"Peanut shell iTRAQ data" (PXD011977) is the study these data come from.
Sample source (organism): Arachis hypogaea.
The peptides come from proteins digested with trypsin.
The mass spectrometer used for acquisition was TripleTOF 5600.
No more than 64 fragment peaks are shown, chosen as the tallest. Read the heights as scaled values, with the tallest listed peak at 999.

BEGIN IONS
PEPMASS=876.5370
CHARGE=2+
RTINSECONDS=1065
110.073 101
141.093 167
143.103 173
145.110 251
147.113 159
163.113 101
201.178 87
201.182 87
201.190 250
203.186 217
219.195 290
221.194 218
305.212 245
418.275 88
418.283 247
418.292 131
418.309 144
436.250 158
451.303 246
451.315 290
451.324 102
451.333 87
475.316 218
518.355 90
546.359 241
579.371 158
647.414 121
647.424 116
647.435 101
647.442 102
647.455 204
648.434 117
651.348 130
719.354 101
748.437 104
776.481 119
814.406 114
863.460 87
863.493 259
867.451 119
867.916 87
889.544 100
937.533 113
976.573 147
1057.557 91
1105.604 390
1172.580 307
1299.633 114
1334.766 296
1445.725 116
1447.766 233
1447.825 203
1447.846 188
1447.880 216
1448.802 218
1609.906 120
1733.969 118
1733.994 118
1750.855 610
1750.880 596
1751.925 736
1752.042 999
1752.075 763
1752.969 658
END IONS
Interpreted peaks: 451.315: y1 +K[iTRAQ8plex], 647.442: y3 +PV, 776.481: y4 +E, 1334.766: y10, 418.292: b1 +[iTRAQ8plex]-I, 475.316: b2 +G, 546.359: b3 +A, 647.414: b4 +T, 748.437: b5 +T, 863.493: b6 +D, 976.573: b7 +L, 1105.604: b8 +E, 518.355: a3, 1752.042: precursor, 305.212: cleaved tag
Peptide matches:
1) [iTRAQ8plex]-IGATTDLEPVK[iTRAQ8plex] - 0.99
Modifications: an iTRAQ 8-plex tag on the N-terminus and an iTRAQ 8-plex tag on K11
Molecular formula: C64[13C]14H134N18[15N]2O24
Monoisotopic mass: 1751.0290 Da
Precursor error: +17.4 ppm
Intensity explained: 27%
Bond coverage: 9 of 10